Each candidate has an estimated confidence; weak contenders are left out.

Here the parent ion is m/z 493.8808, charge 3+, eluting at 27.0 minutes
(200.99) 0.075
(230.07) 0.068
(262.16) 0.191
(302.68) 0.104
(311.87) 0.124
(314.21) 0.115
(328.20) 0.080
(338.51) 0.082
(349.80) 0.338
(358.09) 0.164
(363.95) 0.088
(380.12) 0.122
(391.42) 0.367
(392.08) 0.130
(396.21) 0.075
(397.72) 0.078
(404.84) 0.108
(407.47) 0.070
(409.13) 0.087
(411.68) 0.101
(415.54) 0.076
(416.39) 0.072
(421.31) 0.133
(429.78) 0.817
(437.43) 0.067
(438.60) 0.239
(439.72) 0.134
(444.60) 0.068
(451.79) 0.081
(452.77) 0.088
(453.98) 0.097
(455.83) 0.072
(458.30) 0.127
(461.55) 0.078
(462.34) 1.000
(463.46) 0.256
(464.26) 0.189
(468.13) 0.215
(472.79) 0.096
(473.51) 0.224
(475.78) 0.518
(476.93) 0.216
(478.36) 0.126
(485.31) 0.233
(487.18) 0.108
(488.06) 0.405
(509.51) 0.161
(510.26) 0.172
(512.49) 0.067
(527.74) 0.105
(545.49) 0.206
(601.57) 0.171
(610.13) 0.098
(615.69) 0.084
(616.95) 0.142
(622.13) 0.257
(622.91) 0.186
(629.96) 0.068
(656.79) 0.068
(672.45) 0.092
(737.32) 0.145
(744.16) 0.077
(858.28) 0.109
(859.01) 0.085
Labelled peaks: b4(2+) at 230.07, y2 at 262.16, y5(2+) at 311.87, b3 at 358.09, y3 at 391.42, y7(2+) at 404.84, b8(2+) at 429.78, y4 at 462.34, y4 M+1 at 463.46, p-18(3+) at 488.06, b10(2+) at 545.49, b11(2+) at 610.13, b6 at 672.45, y6 at 737.32, b8 at 858.28
What it could be:
- YGHTVNADC[Carbamidomethyl]AESR | 99%
PTMs: carbamidomethylation on C9 | Elemental formula: C59H90N20O23S | Theoretical neutral mass: 1478.6208 Da | Explained intensity: 39% | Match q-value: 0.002 | Species: Paratrimastix pyriformis | Neutral mass: 1478.621 Da | Residues whose order the peaks leave open: Y1-H3, V5-N6, S12-R13

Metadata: The sample material stems from Paratrimastix pyriformis. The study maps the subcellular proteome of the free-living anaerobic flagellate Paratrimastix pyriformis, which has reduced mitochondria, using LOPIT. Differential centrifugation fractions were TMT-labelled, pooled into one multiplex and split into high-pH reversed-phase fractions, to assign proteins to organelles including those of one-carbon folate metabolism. Conditions of this sample: material: cells; tmt channels: differential centrifugation subcellular fractions (LOPIT). Digest: trypsin. Recorded with CID fragmentation (instrument: Orbitrap Fusion). Fragment m/z values are accurate only to about 0.5.